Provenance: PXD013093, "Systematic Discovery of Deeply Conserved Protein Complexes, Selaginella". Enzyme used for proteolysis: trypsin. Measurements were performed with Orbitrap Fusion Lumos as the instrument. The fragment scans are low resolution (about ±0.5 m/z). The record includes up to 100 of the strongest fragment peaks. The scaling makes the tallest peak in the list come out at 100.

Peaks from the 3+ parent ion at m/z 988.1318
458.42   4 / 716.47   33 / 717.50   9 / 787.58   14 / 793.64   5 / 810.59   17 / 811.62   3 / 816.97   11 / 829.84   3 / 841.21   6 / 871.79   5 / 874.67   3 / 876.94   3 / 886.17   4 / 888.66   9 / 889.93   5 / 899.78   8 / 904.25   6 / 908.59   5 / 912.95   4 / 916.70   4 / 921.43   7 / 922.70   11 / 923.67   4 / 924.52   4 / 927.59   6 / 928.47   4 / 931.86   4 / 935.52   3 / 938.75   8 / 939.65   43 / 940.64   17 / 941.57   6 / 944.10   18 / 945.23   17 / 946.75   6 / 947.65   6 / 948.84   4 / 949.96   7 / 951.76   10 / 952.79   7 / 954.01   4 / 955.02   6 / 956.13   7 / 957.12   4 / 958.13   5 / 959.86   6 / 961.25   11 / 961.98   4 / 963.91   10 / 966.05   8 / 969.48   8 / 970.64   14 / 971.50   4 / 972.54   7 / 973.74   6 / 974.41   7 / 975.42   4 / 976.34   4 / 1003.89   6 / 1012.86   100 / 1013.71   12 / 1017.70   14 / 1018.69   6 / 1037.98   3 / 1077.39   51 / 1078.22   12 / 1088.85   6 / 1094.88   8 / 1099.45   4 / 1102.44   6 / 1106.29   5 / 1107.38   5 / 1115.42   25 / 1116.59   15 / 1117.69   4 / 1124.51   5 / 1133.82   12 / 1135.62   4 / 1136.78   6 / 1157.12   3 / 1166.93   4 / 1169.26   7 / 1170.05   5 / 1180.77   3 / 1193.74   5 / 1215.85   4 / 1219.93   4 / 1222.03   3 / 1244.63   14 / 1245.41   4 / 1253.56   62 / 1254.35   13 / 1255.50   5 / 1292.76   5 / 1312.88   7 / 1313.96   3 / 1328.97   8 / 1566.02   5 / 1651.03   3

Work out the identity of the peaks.
y6 716.47
y7 787.58
y8 888.66
y9 1017.70
y11 1215.85
y12 1312.88
y19 2+ 1012.86
y20 2+ 1077.39
y21 2+ 1133.82
y22 2+ 1169.26
y24 2+ 1253.56
b4 458.42
b8 810.59
b9 939.65
b13 1292.76
b16 1651.03
b16-H2O 2+ 816.97
b22-H2O 2+ 1115.42
y6 M+1 717.50
b8 M+1 811.62
b9 M+1 940.64
y12 M+1 1313.96

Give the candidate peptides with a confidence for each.
DNEVPAALEPGQADENPVVETAPDEVEK (0.99)

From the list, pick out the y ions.
y6, y7, y8, y9, y11, y12, y19, y20, y21, y22 and y24.

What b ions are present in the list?
b4, b8, b9, b13 and b16.

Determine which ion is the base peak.
The ion at m/z 1012.86 is y19 2+, corresponding to the last 19 residues (PGQADENPVVETAPDEVEK), charge 2+.